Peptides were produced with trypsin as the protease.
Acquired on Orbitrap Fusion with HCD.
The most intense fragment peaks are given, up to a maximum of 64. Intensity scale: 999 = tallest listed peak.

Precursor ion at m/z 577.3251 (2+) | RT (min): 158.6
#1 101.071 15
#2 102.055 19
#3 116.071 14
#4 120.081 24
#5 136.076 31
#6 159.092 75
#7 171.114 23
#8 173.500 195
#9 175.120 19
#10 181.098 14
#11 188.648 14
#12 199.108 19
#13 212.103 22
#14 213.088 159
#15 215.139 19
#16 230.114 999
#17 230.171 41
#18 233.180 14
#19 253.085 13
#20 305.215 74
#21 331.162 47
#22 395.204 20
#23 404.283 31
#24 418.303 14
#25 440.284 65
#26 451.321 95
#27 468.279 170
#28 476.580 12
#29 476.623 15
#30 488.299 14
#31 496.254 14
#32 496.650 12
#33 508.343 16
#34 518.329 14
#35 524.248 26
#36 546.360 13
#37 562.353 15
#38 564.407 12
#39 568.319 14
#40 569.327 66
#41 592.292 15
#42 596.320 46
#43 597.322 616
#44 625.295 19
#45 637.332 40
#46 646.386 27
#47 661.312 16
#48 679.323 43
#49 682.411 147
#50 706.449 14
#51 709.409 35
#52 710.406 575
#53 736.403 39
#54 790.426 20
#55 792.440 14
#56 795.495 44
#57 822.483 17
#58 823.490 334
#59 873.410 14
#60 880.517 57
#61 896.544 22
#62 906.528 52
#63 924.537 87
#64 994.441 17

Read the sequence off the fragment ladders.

For precursor m/z 577.3251 and charge 2+: neutral mass 1152.636 Da.

From a start of one proton (1.007), the b ions read from the N-terminal end:
b1 468.279: +467.272 = Y with the terminal +304.21
b2 597.322: +129.043 = E
b3 710.406: +113.084 = L/I
b4 823.490: +113.084 = L/I
b5 924.537: +101.047 = T
Gap between the last b ion and the whole peptide (MH+, less water): 211.10 = maybe N + P; order not shown

What the steps support is [+304.2071]-YELLT[gap 211.10]; they leave the rest open. Leu and Ile weigh the same, so both are written L.

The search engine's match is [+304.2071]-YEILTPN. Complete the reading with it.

- PN: calculated 211.096, observed 211.10
Calculated mass 1152.635 Da; observed 1152.636 Da.

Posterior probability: 90%
Fragment ions: y2 230.114; y3 331.162; b1 468.279; b2 597.322; b3 710.406; b4 823.490; b5 924.537; y2-H2O 212.103; y2-NH3 213.088; b5-H2O 906.528; a1 440.284; a2 569.327; a3 682.411; a4 795.495; a5 896.544; precursor-H2O²⁺ 568.319; int(TP-CO) 171.114; int(TP-H2O) 181.098; int(TP) 199.108; int(LT) 215.139; immonium E 102.055; immonium Y 136.076; tag ion 305.215